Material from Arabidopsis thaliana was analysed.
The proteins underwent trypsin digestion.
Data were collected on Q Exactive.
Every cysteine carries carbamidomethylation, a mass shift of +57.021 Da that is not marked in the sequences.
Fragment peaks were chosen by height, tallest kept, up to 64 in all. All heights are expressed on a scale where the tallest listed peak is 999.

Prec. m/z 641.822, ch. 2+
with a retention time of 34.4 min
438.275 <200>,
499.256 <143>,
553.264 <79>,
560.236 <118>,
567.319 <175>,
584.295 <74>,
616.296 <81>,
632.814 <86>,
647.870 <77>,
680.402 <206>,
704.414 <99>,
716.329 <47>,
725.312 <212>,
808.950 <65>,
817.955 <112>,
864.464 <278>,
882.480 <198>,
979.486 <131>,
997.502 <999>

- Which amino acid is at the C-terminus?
  Lysine, written K.

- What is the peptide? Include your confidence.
  DGIDW[Oxidation]LEYKK
Reliability: 0.90
Next best: nothing close

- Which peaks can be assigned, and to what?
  {"438.28": "y3 +YKK", "567.32": "y4 +E", "680.40": "y5 +L", "882.48": "y6 +W[Oxidation]", "997.50": "y7 +D", "499.26": "y7^2", "716.33": "b6", "864.46": "y6-18", "979.49": "y7-18", "632.81": "parent-18^2", "560.24": "int. DW[Oxidation]LE"}

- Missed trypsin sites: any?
  1, on the C-terminal side of K9.

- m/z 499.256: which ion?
  The peak at m/z 499.256 comes from y7^2, that is, the last 7 residues (DWLEYKK), charge 2+.

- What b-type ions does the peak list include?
  b6.